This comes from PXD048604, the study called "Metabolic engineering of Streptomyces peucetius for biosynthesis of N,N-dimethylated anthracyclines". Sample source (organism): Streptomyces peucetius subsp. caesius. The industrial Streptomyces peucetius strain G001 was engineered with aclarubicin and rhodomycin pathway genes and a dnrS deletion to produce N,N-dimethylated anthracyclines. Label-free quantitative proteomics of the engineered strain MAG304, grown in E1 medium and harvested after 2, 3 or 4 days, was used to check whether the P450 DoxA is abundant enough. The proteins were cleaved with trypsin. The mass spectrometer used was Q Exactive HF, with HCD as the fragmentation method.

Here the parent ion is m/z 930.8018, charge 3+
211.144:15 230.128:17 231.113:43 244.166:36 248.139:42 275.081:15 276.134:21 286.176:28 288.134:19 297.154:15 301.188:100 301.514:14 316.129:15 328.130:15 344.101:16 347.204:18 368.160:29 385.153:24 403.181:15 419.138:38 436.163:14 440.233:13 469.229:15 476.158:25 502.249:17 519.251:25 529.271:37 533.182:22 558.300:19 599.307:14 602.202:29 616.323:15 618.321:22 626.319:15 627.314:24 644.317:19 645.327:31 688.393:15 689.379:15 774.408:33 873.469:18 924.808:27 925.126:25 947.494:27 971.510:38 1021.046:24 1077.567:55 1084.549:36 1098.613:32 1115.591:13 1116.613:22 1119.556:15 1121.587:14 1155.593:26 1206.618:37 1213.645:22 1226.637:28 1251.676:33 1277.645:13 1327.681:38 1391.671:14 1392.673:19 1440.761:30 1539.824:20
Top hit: QFC[Carbamidomethyl]GGSLVSDTVVLTAAHC[Carbamidomethyl]VTGTK[Carbamidomethyl]PK
Match probability: 65%
Other candidates: QFC[Carbamidomethyl]GGSLVSDTVVLTAAHC[Carbamidomethyl]VTGTKPK[Carbamidomethyl] (confidence 5%); something else (confidence 30%)
Neutral mass: 2789.384 Da
Annotation for the leading candidate: 1077.567 -> y20^2+, 248.139 -> a2, 971.510 -> y18^2+, 1327.681 -> y12, 419.138 -> b3-17, 244.166 -> y2, 1084.549 -> y9, 1440.761 -> y13, 1226.637 -> y11, 286.176 -> LTA internal, 924.808 -> prec-18^3+, 947.494 -> y8, 1155.593 -> y10, 476.158 -> b4-17, 925.126 -> prec-17^3+, 1021.046 -> y19^2+, 533.182 -> b5-17, 276.134 -> b2, 1539.824 -> y14, 688.393 -> y6, 403.181 -> VSDT internal, 275.081 -> C[Carbamidomethyl]GG internal, 436.163 -> b3